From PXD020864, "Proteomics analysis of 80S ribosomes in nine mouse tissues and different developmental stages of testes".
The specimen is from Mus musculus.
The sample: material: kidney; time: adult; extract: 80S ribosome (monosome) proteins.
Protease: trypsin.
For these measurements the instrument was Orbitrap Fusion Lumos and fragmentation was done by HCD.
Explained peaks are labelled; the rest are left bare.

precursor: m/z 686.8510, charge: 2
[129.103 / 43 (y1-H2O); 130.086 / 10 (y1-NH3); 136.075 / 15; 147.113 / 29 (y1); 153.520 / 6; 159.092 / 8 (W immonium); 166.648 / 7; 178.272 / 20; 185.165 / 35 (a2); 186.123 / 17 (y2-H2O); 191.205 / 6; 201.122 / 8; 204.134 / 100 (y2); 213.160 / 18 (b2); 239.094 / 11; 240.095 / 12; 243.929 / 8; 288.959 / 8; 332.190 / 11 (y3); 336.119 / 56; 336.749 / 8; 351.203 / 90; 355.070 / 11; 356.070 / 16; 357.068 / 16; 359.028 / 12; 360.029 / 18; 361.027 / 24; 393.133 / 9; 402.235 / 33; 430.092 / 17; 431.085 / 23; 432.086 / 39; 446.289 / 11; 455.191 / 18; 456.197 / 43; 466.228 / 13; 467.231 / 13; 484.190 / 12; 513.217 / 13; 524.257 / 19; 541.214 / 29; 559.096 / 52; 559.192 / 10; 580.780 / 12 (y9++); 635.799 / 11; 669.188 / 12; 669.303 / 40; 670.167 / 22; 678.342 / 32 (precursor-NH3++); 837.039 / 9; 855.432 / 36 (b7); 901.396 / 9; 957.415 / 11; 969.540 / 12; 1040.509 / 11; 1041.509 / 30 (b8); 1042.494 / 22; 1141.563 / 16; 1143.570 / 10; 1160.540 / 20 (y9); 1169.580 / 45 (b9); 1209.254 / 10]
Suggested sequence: LVNERNEWQGK
Reliability: 99%
Molecular formula: C59H93N19O19; Theoretical neutral mass: 1371.6895 Da; Mass error: -1.5 ppm; Bond coverage: 5 of 10; Protein's organism: Mus musculus; Precursor neutral mass: 1371.687 Da